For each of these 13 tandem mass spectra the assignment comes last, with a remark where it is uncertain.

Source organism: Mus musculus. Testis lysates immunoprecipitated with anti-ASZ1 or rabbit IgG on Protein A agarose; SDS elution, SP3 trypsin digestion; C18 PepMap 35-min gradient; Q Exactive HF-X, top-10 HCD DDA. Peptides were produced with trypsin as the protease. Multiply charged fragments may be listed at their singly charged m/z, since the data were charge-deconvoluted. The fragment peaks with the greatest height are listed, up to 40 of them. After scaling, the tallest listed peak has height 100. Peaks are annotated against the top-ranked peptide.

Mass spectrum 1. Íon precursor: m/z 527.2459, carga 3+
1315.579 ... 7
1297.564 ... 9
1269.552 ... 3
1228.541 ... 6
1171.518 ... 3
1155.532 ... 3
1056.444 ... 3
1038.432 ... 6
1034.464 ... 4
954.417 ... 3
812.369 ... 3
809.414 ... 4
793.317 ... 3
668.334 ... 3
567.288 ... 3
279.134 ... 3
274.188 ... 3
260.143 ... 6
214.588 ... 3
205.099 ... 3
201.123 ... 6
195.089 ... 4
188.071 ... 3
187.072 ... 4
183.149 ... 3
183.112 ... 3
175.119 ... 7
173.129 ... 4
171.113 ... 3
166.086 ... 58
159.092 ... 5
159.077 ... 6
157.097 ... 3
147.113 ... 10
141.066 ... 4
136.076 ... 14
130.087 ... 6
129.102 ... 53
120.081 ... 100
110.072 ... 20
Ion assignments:
y1: 147.113
b2: 187.072
b10: 1056.444
y1-H2O: 129.102
y1-NH3: 130.087
y2-H2O: 260.143
b10-H2O: 1038.432
a2: 159.077
internal-HG: 195.089
imm(H): 110.072
imm(F): 120.081
Peptide matches:
* GETMDLQHGSVFMK (0.90)
Formula: C67H106N18O22S2; Calculated monoisotopic mass: 1578.7170 Da; Explained intensity: 55%; Neutral mass: 1578.716 Da; Order not fixed by the main ion series: G1-E2, T3-S10, V11-M13

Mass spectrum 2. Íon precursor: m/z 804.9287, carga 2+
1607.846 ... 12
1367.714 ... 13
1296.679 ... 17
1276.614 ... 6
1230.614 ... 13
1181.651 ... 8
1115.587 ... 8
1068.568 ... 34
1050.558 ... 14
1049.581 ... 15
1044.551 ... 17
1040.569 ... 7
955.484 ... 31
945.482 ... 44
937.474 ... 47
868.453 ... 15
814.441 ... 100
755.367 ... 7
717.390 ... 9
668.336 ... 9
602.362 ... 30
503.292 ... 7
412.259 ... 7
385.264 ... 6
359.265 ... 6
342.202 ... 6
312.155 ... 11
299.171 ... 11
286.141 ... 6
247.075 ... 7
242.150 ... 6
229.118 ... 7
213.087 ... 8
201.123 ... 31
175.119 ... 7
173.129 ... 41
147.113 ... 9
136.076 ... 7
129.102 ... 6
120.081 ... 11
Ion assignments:
y1: 147.113
y3: 359.265
y9: 1049.581
b2: 201.123
y1-H2O: 129.102
a2: 173.129
imm(F): 120.081
Peptide matches:
* SIMDLGFC[Carbamidomethyl]NVILVK (0.90)
Formula: C72H121N17O20S2; Calculated monoisotopic mass: 1607.8415 Da; Explained intensity: 18%; Neutral mass: 1607.843 Da; Order not fixed by the main ion series: S1-I2, M3-L5, G6-I11, L12-V13

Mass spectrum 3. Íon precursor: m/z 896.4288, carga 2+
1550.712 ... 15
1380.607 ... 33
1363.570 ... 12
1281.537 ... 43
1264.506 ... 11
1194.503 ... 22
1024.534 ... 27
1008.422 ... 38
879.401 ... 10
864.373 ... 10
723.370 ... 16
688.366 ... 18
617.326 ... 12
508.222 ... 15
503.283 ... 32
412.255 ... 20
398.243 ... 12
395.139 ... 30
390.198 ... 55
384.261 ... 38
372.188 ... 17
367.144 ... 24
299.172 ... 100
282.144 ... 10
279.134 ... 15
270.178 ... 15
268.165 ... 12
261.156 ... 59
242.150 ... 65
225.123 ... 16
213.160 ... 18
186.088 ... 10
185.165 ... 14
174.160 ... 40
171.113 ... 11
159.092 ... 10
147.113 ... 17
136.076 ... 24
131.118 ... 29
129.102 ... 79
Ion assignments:
y8: 864.373
b2: 213.160
a2: 185.165
Peptide matches:
* VLLAADSEEEGDFPSGR (0.60)
* QEGEYKEYVYNLEK (0.05)
Neutral mass: 1790.843 Da

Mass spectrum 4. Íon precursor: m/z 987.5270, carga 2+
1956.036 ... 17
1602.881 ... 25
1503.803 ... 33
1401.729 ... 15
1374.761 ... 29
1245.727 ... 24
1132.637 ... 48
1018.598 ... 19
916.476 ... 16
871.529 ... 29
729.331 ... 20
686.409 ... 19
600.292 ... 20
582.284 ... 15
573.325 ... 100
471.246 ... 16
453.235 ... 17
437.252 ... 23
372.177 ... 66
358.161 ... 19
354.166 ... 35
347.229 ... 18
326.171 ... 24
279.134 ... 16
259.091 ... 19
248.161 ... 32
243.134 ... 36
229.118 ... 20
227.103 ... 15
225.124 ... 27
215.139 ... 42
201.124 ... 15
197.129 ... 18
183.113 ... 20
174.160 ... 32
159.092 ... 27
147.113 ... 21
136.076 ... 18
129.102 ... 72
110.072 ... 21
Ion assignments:
y1: 147.113
y2: 248.161
y3: 347.229
y5: 573.325
y6: 686.409
y8: 871.529
y9: 1018.598
y10: 1132.637
y11: 1245.727
y12: 1374.761
y13: 1503.803
y14: 1602.881
b2: 243.134
b3: 372.177
b4: 471.246
b5: 600.292
b6: 729.331
b12: 1401.729
y1-H2O: 129.102
b2-H2O: 225.124
b3-H2O: 354.166
b4-H2O: 453.235
b5-H2O: 582.284
a2: 215.139
internal-VT-H2O: 183.113
internal-VT: 201.124
internal-PE: 227.103
internal-EV: 229.118
internal-EE: 259.091
internal-PEV: 326.171
internal-EVE: 358.161
Peptide matches:
* ELEVEEINFGKLPEVTK (0.99)
Formula: C89H144N20O30; Calculated monoisotopic mass: 1973.0357 Da; Explained intensity: 83%; Neutral mass: 1973.039 Da; Order not fixed by the main ion series: E1-L2, G10-K11, P13-E14

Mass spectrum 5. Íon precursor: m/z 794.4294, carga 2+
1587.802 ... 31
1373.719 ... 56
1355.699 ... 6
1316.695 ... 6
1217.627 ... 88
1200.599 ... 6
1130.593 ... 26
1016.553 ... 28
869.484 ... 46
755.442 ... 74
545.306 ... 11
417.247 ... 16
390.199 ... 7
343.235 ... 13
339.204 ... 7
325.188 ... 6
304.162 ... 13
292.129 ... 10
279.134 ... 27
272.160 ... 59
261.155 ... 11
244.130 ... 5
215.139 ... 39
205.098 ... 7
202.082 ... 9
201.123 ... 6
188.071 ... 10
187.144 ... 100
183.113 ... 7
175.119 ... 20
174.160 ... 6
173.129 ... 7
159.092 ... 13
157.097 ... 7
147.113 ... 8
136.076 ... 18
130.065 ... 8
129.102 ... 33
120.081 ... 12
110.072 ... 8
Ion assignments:
y1: 175.119
y2: 304.162
y3: 417.247
y4: 545.306
y6: 755.442
y7: 869.484
y8: 1016.553
y9: 1130.593
y10: 1217.627
y11: 1316.695
y12: 1373.719
b2: 215.139
b3: 272.160
y10-NH3: 1200.599
y12-H2O: 1355.699
a2: 187.144
internal-GV-CO: 129.102
internal-GV: 157.097
internal-SN: 202.082
internal-GVS: 244.130
internal-NPL: 325.188
internal-PLQ: 339.204
imm(F): 120.081
Peptide matches:
* TIGVSNFNPLQIER (0.99)
Formula: C70H114N20O22; Calculated monoisotopic mass: 1586.8417 Da; Explained intensity: 77%; Neutral mass: 1586.844 Da; Order not fixed by the main ion series: T1-I2, P9-L10

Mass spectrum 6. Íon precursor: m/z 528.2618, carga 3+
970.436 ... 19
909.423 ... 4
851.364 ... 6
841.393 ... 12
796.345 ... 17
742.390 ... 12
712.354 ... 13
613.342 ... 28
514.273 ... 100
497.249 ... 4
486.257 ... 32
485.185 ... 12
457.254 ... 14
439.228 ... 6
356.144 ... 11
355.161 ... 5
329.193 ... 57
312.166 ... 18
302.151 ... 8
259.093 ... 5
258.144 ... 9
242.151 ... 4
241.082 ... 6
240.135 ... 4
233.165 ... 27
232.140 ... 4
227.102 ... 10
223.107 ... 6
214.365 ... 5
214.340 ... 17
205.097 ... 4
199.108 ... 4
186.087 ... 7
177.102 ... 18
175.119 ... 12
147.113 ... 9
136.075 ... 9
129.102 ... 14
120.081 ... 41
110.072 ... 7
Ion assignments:
y1: 175.119
y2: 232.140
y3: 329.193
y4: 457.254
y5: 514.273
y6: 613.342
y7: 742.390
b2: 258.144
b4: 486.257
b6: 712.354
b7: 841.393
b8: 970.436
y3-NH3: 312.166
y5-NH3: 497.249
b2-H2O: 240.135
b3-H2O: 355.161
b3-NH3: 356.144
internal-GQ: 186.087
internal-PE-CO: 199.108
internal-PE: 227.102
internal-EE-H2O: 241.082
internal-EE: 259.093
internal-PEEE: 485.185
Peptide matches:
* KEDIPEEEVGQPGR (0.99)
Formula: C66H107N19O26; Calculated monoisotopic mass: 1581.7635 Da; Explained intensity: 66%; Neutral mass: 1581.764 Da; Order not fixed by the main ion series: K1-E2, D3-I4, P5-E6

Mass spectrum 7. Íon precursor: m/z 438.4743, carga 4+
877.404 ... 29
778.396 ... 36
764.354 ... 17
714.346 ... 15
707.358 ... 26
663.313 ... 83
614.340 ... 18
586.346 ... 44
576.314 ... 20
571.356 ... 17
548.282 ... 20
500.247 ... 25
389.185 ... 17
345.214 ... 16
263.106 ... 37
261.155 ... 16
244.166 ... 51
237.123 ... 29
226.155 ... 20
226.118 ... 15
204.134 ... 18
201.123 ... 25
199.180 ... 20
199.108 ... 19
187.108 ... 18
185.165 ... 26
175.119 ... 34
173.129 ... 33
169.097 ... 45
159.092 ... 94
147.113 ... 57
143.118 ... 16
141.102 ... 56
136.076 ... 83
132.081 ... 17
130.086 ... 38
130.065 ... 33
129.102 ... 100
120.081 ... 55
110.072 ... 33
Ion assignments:
y1: 147.113
y2: 244.166
y3: 345.214
b6: 764.354
y1-H2O: 129.102
y1-NH3: 130.086
y2-H2O: 226.155
a2: 237.123
internal-RIDD: 500.247
internal-YRID: 548.282
imm(Y): 136.076
imm(W): 159.092
Peptide matches:
* TYRIDDVDWNKTPK (0.90)
Formula: C78H119N21O25; Calculated monoisotopic mass: 1749.8686 Da; Explained intensity: 40%; Neutral mass: 1749.868 Da; Order not fixed by the main ion series: T1-D6, V7-K11

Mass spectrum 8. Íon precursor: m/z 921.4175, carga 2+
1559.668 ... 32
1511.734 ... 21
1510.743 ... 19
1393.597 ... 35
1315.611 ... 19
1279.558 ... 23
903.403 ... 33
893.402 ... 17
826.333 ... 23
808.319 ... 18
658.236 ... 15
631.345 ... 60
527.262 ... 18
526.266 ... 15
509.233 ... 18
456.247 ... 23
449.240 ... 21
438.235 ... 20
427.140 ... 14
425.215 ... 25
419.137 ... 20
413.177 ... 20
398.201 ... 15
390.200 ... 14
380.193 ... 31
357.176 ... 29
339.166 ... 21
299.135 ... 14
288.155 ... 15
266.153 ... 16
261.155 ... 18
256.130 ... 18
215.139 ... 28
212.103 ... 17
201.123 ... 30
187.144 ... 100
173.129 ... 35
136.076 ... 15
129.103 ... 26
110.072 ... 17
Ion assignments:
y10: 1279.558
y12: 1393.597
b2: 215.139
a2: 187.144
internal-PGG: 212.103
imm(H): 110.072
imm(Y): 136.076
Peptide matches:
* TLHPGGM[Oxidation]QEGGYFFER (0.60)
Neutral mass: 1840.820 Da

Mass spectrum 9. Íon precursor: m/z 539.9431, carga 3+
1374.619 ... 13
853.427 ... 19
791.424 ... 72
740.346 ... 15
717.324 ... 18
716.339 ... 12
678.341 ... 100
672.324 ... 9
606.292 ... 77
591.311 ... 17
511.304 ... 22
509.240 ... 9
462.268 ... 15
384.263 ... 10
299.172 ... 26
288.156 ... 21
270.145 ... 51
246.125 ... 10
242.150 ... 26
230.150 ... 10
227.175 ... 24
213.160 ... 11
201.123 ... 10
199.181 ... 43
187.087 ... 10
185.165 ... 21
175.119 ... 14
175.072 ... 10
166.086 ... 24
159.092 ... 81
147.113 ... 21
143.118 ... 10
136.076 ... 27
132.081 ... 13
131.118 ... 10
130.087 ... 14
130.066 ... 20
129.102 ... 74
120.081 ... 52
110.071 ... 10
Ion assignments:
y1: 147.113
y5: 509.240
y6: 606.292
b2: 213.160
b7: 672.324
y1-H2O: 129.102
y1-NH3: 130.087
y7-H2O: 716.339
y7-NH3: 717.324
a2: 185.165
Peptide matches:
* LVESEGGLVQPGSSMK (0.90)
Formula: C68H116N18O25S; Calculated monoisotopic mass: 1616.8080 Da; Explained intensity: 25%; Neutral mass: 1616.807 Da; Order not fixed by the main ion series: L1-V2, E3-G7, L8-Q10, G12-M15

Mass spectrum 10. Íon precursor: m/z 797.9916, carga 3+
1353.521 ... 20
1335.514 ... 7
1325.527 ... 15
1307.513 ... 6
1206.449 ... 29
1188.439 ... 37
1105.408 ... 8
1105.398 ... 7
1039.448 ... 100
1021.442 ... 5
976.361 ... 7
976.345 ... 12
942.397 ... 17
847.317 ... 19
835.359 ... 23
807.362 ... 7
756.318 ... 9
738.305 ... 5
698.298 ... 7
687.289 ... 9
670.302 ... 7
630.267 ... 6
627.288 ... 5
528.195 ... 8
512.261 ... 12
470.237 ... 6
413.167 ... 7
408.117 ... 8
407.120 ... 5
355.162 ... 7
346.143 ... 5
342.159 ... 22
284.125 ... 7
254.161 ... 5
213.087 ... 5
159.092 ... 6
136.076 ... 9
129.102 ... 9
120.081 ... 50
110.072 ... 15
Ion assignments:
y2: 342.159
y4: 512.261
y5: 627.288
y8: 942.397
y9: 1039.448
b2: 254.161
b4: 470.237
b5: 630.267
b6: 687.289
b7: 847.317
b8: 976.361
b9: 1105.408
b10: 1206.449
b11: 1353.521
y9-H2O: 1021.442
b10-H2O: 1188.439
b11-H2O: 1335.514
a11: 1325.527
internal-PGE: 284.125
internal-PGEE: 413.167
internal-PGEED: 528.195
imm(H): 110.072
imm(F): 120.081
imm(W): 159.092
Peptide matches:
* RPSEC[Carbamidomethyl]GC[Carbamidomethyl]EETFPGEEDGLHW (0.99)
Formula: C100H142N28O37S2; Calculated monoisotopic mass: 2390.9532 Da; Explained intensity: 76%; Neutral mass: 2390.953 Da; Order not fixed by the main ion series: R1-P2, S3-E4, G13-E15, G17-L18, H19-W20

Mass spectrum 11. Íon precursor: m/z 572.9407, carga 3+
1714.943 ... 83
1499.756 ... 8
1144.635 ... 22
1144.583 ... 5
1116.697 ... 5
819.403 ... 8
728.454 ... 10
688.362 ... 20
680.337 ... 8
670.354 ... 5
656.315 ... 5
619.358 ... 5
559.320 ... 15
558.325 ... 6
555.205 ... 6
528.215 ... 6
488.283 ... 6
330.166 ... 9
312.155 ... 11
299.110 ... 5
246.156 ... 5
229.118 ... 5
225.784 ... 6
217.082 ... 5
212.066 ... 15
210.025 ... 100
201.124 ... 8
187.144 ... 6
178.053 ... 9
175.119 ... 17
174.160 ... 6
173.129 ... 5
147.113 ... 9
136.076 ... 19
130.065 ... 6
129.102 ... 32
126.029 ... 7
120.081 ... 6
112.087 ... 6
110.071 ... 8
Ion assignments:
y1: 175.119
y2: 246.156
y4: 488.283
y5: 559.320
y6: 688.362
y7: 819.403
b5: 656.315
y6-H2O: 670.354
imm(H): 110.071
imm(R-NH3): 112.087
imm(Y): 136.076
Peptide matches:
* INHYQNQMEALEAR (0.99)
Formula: C72H113N23O24S; Calculated monoisotopic mass: 1715.8050 Da; Explained intensity: 21%; Neutral mass: 1715.800 Da; Order not fixed by the main ion series: I1-Q5, N6-Q7, L11-E12

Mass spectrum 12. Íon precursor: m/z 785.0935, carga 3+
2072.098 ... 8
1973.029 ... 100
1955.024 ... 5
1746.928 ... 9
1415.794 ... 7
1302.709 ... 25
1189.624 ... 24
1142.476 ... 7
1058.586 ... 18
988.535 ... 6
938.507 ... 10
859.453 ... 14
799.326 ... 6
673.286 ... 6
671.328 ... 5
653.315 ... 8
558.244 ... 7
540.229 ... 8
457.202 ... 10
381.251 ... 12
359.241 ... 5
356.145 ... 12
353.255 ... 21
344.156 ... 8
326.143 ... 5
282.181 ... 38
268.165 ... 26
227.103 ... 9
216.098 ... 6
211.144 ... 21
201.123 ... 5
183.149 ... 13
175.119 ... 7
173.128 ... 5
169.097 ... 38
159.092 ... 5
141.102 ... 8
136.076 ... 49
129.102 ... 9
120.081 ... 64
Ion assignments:
y1: 175.119
y3: 359.241
y7: 859.453
y9: 1058.586
y10: 1189.624
y11: 1302.709
y12: 1415.794
y15: 1746.928
y17: 1973.029
y18: 2072.098
b2: 211.144
b3: 282.181
b4: 381.251
y17-H2O: 1955.024
a2: 183.149
a4: 353.255
internal-PA-CO: 141.102
internal-PA: 169.097
internal-PE: 227.103
internal-PAV: 268.165
internal-PEE: 356.145
internal-PEETT: 558.244
internal-PEETTI: 671.328
Peptide matches:
* LPAVPEETTILMAKEELEALR (0.99)
Formula: C104H177N25O34S; Calculated monoisotopic mass: 2352.2610 Da; Explained intensity: 67%; Neutral mass: 2352.259 Da; Order not fixed by the main ion series: L1-P2, P5-E6, E7-T9, A13-K14, E15-E18, A19-L20

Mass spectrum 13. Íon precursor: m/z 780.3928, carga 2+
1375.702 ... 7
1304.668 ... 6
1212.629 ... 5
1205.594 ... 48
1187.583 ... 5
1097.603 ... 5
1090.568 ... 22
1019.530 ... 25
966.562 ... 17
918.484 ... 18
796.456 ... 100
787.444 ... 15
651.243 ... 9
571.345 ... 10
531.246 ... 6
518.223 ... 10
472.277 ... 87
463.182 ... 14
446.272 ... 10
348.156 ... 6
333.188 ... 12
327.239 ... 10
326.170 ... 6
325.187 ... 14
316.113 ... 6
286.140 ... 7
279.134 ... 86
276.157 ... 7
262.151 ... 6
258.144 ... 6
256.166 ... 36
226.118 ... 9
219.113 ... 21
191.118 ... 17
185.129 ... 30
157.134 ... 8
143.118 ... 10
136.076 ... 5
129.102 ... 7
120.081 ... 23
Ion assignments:
y2: 276.157
y4: 472.277
y5: 571.345
y7: 796.456
y9: 966.562
y10: 1097.603
y11: 1212.629
b2: 219.113
b3: 348.156
b4: 463.182
b6: 651.243
y1-H2O: 129.102
y2-H2O: 258.144
y8-H2O++: 446.272
a2: 191.118
internal-PQ: 226.118
internal-AED: 316.113
internal-PQV: 325.187
internal-PVE: 326.170
imm(F): 120.081
Peptide matches:
* FAEDMGIPQVPVEK (0.99)
Formula: C70H110N16O22S; Calculated monoisotopic mass: 1558.7701 Da; Explained intensity: 50%; Neutral mass: 1558.771 Da; Order not fixed by the main ion series: F1-A2, P8-Q9, P11-V12, E13-K14